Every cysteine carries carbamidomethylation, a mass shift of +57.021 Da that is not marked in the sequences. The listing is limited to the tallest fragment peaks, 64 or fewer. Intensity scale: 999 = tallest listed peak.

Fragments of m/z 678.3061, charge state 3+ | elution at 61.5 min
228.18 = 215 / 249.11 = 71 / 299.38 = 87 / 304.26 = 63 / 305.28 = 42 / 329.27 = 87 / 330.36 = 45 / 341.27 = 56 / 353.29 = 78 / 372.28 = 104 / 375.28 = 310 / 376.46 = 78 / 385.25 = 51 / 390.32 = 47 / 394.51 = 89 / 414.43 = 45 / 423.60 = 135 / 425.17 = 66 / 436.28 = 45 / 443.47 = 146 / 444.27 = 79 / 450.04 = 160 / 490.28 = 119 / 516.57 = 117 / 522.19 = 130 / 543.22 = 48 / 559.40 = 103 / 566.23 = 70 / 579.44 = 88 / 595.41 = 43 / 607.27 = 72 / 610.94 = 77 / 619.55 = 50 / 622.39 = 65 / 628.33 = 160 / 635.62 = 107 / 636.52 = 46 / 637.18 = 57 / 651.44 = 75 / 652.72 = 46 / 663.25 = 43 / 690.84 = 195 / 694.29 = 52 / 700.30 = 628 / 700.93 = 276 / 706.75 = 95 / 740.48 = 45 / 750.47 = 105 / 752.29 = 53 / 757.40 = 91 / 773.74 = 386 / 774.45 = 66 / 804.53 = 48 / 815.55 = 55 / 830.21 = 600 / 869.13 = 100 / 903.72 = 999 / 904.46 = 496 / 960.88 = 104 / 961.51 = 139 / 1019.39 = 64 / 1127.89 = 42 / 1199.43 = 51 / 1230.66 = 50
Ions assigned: y3 at 436.28, y11++ at 651.44, y13++ at 773.74, y14++ at 830.21, y15++ at 903.72, y16++ at 960.88, b2 at 228.18, b3 at 375.28, b5 at 635.62, b8 at 904.46, b9 at 1019.39, y12-H2O++ at 690.84, b3 M+1 at 376.46, b5 M+1 at 636.52
Matches:
#1 INFIFPN(deam)GDKYDGDCTR	very likely
Modifications: deamidation on N7
Precursor mass error: -1.6 ppm
Intensity explained: 45%
Measured neutral mass: 2031.896 Da
Residues whose order the peaks leave open: N7-G8, K10-D14, C15-R17

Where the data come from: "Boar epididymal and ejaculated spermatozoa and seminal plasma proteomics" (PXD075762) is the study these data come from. The sample was obtained from Sus scrofa domesticus. Enzyme: trypsin. MS2 spectra: CID, acquired on LTQ Orbitrap Velos. MS2 resolution: low (0.5 m/z tolerance).